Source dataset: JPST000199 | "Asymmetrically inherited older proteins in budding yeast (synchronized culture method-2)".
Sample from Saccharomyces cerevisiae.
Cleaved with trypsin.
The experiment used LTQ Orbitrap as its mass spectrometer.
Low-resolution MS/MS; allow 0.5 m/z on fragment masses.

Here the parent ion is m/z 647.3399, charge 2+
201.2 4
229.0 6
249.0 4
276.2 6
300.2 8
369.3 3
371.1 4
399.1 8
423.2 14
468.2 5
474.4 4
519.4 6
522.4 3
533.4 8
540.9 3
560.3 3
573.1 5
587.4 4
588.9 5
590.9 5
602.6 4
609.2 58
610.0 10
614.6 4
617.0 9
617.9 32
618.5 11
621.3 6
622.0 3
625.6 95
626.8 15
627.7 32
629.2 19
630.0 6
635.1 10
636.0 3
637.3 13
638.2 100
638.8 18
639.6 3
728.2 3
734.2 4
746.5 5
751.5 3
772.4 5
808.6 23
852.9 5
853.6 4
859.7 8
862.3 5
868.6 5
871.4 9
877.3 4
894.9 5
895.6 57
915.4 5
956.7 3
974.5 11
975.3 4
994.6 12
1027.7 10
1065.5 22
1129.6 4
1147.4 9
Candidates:
  VEAVSGQTVFEK (0.99)
Mods: none
Precursor mass error: +3.1 ppm
Explained intensity: 40%
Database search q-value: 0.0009
Source protein: ADIPOR-like receptor IZH1 (IZH1, Q03419)
Organism: Saccharomyces cerevisiae
Stretches of unproven order: V1-E2, Q7-T8
Matched peaks:
201.2 4 a2+
229.0 6 b2+
249.0 4 none
276.2 6 y2+
300.2 8 b3+
369.3 3 none
371.1 4 a4+
399.1 8 b4+
423.2 14 y3+
468.2 5 b5-H2O+
474.4 4 none
519.4 6 none
522.4 3 y4+
533.4 8 y10++
540.9 3 none
560.3 3 none
573.1 5 none
587.4 4 none
588.9 5 none
590.9 5 none
602.6 4 none
609.2 58 none
610.0 10 none
614.6 4 none
617.0 9 none
617.9 32 none
618.5 11 none
621.3 6 none
622.0 3 none
625.6 95 none
626.8 15 none
627.7 32 none
629.2 19 none
630.0 6 none
635.1 10 none
636.0 3 none
637.3 13 none
638.2 100 parent-H2O++
638.8 18 none
639.6 3 none
728.2 3 none
734.2 4 none
746.5 5 none
751.5 3 y6+
772.4 5 b8+
808.6 23 y7+
852.9 5 none
853.6 4 none
859.7 8 none
862.3 5 none
868.6 5 none
871.4 9 b9+
877.3 4 none
894.9 5 none
895.6 57 y8+
915.4 5 none
956.7 3 none
974.5 11 none
975.3 4 none
994.6 12 y9+
1027.7 10 none
1065.5 22 y10+
1129.6 4 b11-H2O+
1147.4 9 b11+